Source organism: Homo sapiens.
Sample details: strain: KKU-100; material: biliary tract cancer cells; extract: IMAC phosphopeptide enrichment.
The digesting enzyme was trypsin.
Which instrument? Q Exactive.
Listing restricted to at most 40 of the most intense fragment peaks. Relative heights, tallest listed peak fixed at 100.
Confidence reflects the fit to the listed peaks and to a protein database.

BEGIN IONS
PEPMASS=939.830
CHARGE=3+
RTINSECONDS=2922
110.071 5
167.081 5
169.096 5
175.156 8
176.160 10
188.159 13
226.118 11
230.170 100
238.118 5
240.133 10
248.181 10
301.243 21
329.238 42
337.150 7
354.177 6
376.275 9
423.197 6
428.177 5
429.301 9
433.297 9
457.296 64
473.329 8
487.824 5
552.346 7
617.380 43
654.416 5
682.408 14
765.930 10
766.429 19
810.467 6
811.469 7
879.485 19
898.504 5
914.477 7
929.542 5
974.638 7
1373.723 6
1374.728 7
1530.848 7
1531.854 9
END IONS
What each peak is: 376.275 -> y1 | 433.297 -> y2 | 617.380 -> y4 | 974.638 -> y5 | 487.824 -> y5^2 | 552.346 -> y6^2 | 1530.848 -> y11 | 765.930 -> y11^2 | 329.238 -> b1 | 457.296 -> b2 | 682.408 -> b4 | 810.467 -> b5 | 879.485 -> b6-98 | 301.243 -> a1 | 429.301 -> a2 | 654.416 -> a4 | 169.096 -> internal PA | 226.118 -> internal QP | 240.133 -> internal PAA | 354.177 -> internal QPQ | 428.177 -> internal PGGTD | 230.170 -> whole tag | 1531.854 -> y11 isotope
Sequence: (tmt)-VQPQQS(ph)PAAAPGGTDEK(tmt)PSGK(tmt)
Estimated probability: 0.99
Mods: a TMT 6/10/11-plex tag on the N-terminus, phosphorylation on S6, a TMT 6/10/11-plex tag on K17 and a TMT 6/10/11-plex tag on K21
Chemical formula: C110[13C]12H201N29[15N]3O41P
Calculated mass: 2816.4678 Da
Intensity explained: 76%
Backbone bonds with an ion: 10 of 20
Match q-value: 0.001
Protein match: 26S proteasome non-ATPase regulatory subunit 2 (PSMD2, Q13200)
Position in protein: 11-31
Organism: Homo sapiens
Cleavage: one end was not made by the enzyme
Residues the ladder does not order: P3-Q4, S6-A10, P11-D15, P18-S19